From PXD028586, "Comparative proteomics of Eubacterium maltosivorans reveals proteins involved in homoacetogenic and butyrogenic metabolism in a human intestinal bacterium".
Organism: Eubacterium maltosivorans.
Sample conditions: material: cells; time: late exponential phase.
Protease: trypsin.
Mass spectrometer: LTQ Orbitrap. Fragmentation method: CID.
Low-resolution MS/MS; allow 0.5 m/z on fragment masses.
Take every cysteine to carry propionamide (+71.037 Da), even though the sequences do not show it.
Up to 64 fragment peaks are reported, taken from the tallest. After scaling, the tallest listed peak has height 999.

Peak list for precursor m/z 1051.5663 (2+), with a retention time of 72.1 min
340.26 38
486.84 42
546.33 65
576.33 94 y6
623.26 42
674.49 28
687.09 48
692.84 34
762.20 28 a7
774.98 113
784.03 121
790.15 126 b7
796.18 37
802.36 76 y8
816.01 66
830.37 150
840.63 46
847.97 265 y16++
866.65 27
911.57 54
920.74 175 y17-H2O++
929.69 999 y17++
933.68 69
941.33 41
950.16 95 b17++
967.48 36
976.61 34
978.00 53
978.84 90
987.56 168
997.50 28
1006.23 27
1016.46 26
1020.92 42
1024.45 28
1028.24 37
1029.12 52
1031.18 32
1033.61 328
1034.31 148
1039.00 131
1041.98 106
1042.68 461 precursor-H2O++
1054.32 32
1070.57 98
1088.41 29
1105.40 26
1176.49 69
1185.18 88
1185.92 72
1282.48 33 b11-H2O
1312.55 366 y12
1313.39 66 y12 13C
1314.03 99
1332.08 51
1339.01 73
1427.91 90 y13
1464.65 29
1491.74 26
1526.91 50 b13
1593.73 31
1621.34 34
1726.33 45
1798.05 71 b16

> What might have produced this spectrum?
EDYPIGDKRPELIISATGK - 99%

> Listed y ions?
y6, y8, y12, y13, y16 and y17.

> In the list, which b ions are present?
b7, b13, b16 and b17.

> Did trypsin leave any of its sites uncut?
Yes: after K8 (1 in all).

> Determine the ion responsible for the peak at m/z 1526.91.
m/z 1526.91 is b13: the first 13 residues (EDYPIGDKRPELI), charge 1+.